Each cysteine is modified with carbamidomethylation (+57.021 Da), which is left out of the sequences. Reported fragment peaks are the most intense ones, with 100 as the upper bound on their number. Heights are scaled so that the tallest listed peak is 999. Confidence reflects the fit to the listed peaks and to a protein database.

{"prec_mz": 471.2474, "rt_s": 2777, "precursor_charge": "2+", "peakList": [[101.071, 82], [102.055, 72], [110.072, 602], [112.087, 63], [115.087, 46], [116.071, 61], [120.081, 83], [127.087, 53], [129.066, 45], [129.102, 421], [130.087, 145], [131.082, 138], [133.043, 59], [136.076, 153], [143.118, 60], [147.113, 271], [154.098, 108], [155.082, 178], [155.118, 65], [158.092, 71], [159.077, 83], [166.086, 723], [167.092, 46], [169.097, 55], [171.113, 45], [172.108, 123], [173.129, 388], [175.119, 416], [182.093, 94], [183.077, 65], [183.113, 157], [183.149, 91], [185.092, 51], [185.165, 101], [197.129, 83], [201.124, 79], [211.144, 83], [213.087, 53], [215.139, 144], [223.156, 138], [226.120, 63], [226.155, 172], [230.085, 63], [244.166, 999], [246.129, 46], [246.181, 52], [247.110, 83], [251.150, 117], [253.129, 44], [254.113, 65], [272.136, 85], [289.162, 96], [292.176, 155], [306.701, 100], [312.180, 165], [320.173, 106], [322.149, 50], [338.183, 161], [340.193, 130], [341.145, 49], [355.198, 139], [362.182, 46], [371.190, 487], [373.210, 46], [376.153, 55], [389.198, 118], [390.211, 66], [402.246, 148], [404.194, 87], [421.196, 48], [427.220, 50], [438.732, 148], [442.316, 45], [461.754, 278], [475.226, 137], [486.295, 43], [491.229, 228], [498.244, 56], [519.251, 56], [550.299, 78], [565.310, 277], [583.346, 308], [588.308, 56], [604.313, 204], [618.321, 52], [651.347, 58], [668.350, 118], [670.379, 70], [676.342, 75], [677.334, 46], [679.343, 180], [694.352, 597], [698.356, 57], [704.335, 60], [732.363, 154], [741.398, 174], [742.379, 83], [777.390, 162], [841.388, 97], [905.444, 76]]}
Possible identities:
  QAASPLEPK as its M+1 isotope | very likely, 90%
Modified residues: none; Monoisotopic mass: 939.5025 Da; Protein match: Nuclear mitotic apparatus protein 1 (NUMA1, Q14980); Precursor neutral mass: 940.480 Da (M+1 peak); Order taken from the database: Q1-A3
Fragment annotation:
147.113 → y(1)
244.166 → y(2)
373.210 → y(3)
486.295 → y(4)
583.346 → y(5)
292.176 → y(5)++
670.379 → y(6)
129.102 → y(1)-H2O
130.087 → y(1)-NH3
226.155 → y(2)-H2O
355.198 → y(3)-H2O
182.093 → b(2)-H2O
183.077 → b(2)-NH3
253.129 → b(3)-H2O
254.113 → b(3)-NH3
341.145 → b(4)-NH3
550.299 → b(6)-H2O
679.343 → b(7)-H2O
101.071 → a(1)
172.108 → a(2)
461.754 → prec-H2O++
427.220 → internal SPLE
102.055 → immonium E

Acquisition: The sample under study is from Homo sapiens. Peptides were produced with trypsin as the protease. The fragments were produced by HCD.